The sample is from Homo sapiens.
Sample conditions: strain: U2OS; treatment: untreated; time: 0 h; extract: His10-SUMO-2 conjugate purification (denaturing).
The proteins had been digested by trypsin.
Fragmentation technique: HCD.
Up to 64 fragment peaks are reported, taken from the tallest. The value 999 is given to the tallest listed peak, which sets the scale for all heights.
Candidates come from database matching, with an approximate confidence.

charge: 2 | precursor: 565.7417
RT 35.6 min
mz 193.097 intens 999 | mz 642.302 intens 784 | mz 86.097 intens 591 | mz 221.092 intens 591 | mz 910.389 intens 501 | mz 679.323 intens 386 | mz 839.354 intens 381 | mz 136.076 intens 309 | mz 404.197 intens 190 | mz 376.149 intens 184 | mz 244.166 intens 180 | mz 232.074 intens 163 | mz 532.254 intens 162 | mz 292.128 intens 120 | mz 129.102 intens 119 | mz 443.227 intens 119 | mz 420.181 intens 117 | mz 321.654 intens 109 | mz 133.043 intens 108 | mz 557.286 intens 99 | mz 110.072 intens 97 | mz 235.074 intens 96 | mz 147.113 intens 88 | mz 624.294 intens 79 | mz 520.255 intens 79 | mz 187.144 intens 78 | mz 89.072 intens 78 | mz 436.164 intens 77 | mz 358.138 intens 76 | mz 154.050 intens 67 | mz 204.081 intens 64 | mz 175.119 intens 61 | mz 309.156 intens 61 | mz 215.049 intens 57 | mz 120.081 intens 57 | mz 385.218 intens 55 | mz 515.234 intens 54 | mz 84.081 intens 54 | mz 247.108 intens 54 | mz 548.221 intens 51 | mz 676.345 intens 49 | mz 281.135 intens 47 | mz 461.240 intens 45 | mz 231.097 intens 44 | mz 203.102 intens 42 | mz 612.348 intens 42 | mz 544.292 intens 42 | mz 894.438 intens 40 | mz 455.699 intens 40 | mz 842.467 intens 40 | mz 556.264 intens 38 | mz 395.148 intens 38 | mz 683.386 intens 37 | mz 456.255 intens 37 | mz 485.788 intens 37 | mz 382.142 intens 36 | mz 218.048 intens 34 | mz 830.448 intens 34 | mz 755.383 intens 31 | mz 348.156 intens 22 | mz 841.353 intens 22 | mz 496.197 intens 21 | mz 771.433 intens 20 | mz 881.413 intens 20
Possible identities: {"GYAC[Carbamidomethyl]FQC[Carbamidomethyl]PK": 0.99}
Mods: carbamidomethylation on C4 and carbamidomethylation on C7
Formula: C49H71N13O14S2
Monoisotopic mass: 1129.4685 Da
Intensity explained: 56%
Species: Homo sapiens
Neutral mass: 1129.469 Da
Identified fragments:
mz 193.097 intens 999 (a2) | mz 642.302 intens 784 (?) | mz 86.097 intens 591 (?) | mz 221.092 intens 591 (b2) | mz 910.389 intens 501 (y7) | mz 679.323 intens 386 (y5) | mz 839.354 intens 381 (y6) | mz 136.076 intens 309 (immonium Y) | mz 404.197 intens 190 (y3) | mz 376.149 intens 184 (?) | mz 244.166 intens 180 (y2) | mz 232.074 intens 163 (internal AC[Carbamidomethyl]) | mz 532.254 intens 162 (y4) | mz 292.128 intens 120 (b3) | mz 129.102 intens 119 (y1-H2O) | mz 443.227 intens 119 (?) | mz 420.181 intens 117 (y6^2+) | mz 321.654 intens 109 (?) | mz 133.043 intens 108 (immonium C(cam)) | mz 557.286 intens 99 (?) | mz 110.072 intens 97 (?) | mz 235.074 intens 96 (?) | mz 147.113 intens 88 (y1) | mz 624.294 intens 79 (?) | mz 520.255 intens 79 (?) | mz 187.144 intens 78 (?) | mz 89.072 intens 78 (?) | mz 436.164 intens 77 (internal C[Carbamidomethyl]FQ) | mz 358.138 intens 76 (?) | mz 154.050 intens 67 (?) | mz 204.081 intens 64 (internal AC[Carbamidomethyl]-CO) | mz 175.119 intens 61 (?) | mz 309.156 intens 61 (?) | mz 215.049 intens 57 (?) | mz 120.081 intens 57 (immonium F) | mz 385.218 intens 55 (?) | mz 515.234 intens 54 (y4-NH3) | mz 84.081 intens 54 (immonium K-NH3) | mz 247.108 intens 54 (?) | mz 548.221 intens 51 (?) | mz 676.345 intens 49 (?) | mz 281.135 intens 47 (?) | mz 461.240 intens 45 (?) | mz 231.097 intens 44 (?) | mz 203.102 intens 42 (?) | mz 612.348 intens 42 (?) | mz 544.292 intens 42 (?) | mz 894.438 intens 40 (?) | mz 455.699 intens 40 (y7^2+) | mz 842.467 intens 40 (?) | mz 556.264 intens 38 (?) | mz 395.148 intens 38 (?) | mz 683.386 intens 37 (?) | mz 456.255 intens 37 (?) | mz 485.788 intens 37 (?) | mz 382.142 intens 36 (?) | mz 218.048 intens 34 (?) | mz 830.448 intens 34 (?) | mz 755.383 intens 31 (?) | mz 348.156 intens 22 (?) | mz 841.353 intens 22 (?) | mz 496.197 intens 21 (?) | mz 771.433 intens 20 (?) | mz 881.413 intens 20 (?)